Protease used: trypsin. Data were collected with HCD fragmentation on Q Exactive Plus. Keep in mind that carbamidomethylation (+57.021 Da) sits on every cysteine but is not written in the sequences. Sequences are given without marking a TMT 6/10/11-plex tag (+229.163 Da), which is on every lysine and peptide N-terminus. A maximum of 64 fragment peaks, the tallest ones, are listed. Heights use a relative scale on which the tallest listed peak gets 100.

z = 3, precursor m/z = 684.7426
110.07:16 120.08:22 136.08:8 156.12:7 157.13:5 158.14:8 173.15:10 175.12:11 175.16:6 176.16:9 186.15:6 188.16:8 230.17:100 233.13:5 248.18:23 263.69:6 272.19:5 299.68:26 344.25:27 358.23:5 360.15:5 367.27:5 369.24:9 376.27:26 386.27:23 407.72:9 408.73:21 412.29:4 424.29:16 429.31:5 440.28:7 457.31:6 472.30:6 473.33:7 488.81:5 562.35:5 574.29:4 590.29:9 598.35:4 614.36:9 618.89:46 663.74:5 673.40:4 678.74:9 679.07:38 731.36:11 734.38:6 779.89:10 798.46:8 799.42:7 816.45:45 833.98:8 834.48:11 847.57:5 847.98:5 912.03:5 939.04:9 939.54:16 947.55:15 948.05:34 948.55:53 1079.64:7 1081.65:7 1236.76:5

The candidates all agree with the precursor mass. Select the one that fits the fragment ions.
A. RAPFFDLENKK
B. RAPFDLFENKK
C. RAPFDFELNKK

Candidate B, RAPFDLFENKK. Number of matched b and y ions: 9 for A, 14 for B and 12 for C.

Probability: 99%
Annotation: F immonium = 120.08; tag ion = 230.17; PFD internal = 360.15; y2++ = 367.27; y1 = 376.27; b1 = 386.27; b5++ = 408.73; y3++ = 424.29; a2 = 429.31; b2-NH3 = 440.28; b2 = 457.31; y4++ = 488.81; y5++ = 562.35; y6++ = 618.89; parent-H2O+++ = 678.74; parent-NH3+++ = 679.07; y9++ = 798.46; b5-NH3 = 799.42; b5 = 816.45; y10++ = 833.98; y10++ iso1 = 834.48; y3 = 847.57; y6 = 1236.76